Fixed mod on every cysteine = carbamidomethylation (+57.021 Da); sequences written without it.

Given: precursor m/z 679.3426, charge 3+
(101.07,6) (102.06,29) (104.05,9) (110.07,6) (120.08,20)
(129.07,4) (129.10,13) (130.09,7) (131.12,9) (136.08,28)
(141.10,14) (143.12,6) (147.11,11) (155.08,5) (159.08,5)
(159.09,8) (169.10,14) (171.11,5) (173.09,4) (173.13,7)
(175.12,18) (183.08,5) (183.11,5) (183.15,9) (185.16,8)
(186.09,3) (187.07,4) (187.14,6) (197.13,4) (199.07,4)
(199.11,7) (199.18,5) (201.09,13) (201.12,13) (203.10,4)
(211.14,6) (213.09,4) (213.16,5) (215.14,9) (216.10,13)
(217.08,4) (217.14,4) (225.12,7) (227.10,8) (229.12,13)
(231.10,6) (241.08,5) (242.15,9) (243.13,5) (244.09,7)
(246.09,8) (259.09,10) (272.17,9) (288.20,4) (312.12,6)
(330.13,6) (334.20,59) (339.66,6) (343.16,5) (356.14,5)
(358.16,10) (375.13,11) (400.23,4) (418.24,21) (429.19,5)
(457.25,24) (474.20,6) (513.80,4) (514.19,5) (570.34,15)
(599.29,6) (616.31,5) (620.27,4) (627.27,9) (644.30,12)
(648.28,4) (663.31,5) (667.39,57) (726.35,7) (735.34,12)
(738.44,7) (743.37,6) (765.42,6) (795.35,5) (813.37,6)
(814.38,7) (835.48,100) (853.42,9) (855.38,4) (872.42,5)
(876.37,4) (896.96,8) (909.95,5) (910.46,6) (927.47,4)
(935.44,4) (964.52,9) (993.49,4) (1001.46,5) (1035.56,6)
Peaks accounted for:
- 175.12: y1
- 400.23: y3
- 457.25: y4
- 570.34: y5
- 667.39: y6
- 334.20: y6++
- 835.48: y8
- 418.24: y8++
- 964.52: y9
- 1035.56: y10
- 246.09: b2
- 375.13: b3
- 474.20: b4
- 644.30: b6
- 743.37: b7
- 872.42: b8
- 1001.46: b9
- 514.19: b5-NH3
- 627.27: b6-NH3
- 726.35: b7-NH3
- 855.38: b8-NH3
- 616.31: a6
- 141.10: internal PA-CO
- 143.12: internal GI-CO
- 155.08: internal GP
- 169.10: internal PA
- 171.11: internal GI
- 173.09: internal EA-CO
- 183.08: internal EA-H2O
- 183.15: internal PL-CO
- 185.16: internal IV-CO
- 199.11: internal EP-CO
- 201.09: internal EA
- 201.12: internal EV-CO
- 211.14: internal PL
- 213.16: internal IV
- 216.10: internal NE-CO
- 227.10: internal EP
- 229.12: internal EV
- 231.10: internal EE-CO
- 241.08: internal EE-H2O
- 244.09: internal NE
- 259.09: internal EE
- 312.12: internal EEA-H2O
- 330.13: internal EEA
- 343.16: internal NEV
- 358.16: internal VEE
- 101.07: immonium Q
- 102.06: immonium E
- 104.05: immonium M
Call: MNEVGIVEEAEPAPLGPQR
Assignment confidence: near certain
PTMs: none | Chemical formula: C87H142N24O30S | Monoisotopic mass: 2035.0044 Da | Precursor error: +0.8 ppm | Intensity explained: 66% | Bonds covered: 14 of 18 | Source protein: Protein Shroom3 (SHROOM3, Q8TF72) | Location: 1026-1044 | Species: Homo sapiens | Order taken from the database: M1-N2, G5-I6, P12-A13, P17-Q18

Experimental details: This sample is of Homo sapiens origin. Experimental condition: material: colorectal tissue, microdissected cells (FFPE); clinical group: adenoma. Cleaved with trypsin. Note that fragmentation was by HCD.